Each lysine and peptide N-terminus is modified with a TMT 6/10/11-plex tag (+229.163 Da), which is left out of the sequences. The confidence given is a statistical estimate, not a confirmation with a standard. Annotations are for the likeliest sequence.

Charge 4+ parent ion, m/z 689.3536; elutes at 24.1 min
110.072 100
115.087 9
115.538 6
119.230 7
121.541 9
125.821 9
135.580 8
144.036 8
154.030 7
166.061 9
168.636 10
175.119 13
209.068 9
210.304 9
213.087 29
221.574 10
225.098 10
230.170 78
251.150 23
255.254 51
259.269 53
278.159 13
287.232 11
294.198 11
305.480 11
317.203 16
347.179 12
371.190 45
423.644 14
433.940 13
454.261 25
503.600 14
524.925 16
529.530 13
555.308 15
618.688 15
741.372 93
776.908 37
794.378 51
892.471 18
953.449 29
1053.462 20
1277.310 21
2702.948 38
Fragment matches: 110.072: imm H | 175.119: y1 | 213.087: int. DP | 225.098: int. HS | 230.170: cleaved tag | 251.150: int. IH | 278.159: b3++ | 317.203: b1 | 371.190: b5++ | 454.261: b2 | 555.308: b3 | 741.372: b5 | 794.378: y7 | 892.471: y14-H2O++ | 953.449: b7
Call: SHTADPDIHSGQQKPGYTNSR
Assignment confidence: 0.90
Modifications: only the fixed ones
Formula: C111[13C]8H186N34[15N]2O39
Monoisotopic mass: 2753.3887 Da
Precursor mass error: -1.2 ppm
Matched intensity: 55%
Protein: Uncharacterized protein (KIW84_030932, A0A9D4XPH3)
Protein's organism: Pisum sativum
Residues the ladder does not order: A4-D5, P6-D7, I8-K14, P15-S20

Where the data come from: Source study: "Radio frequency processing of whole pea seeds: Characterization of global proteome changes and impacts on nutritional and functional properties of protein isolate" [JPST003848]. The sample is from Lathyrus oleraceus subsp. oleraceus. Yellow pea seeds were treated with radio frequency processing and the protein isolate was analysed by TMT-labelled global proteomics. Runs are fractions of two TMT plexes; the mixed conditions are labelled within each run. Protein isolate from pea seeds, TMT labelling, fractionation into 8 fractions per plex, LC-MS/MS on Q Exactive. Sample details: material: seed protein isolate. Protein digestion was performed with trypsin. The mass spectrometer used for acquisition was Q Exactive.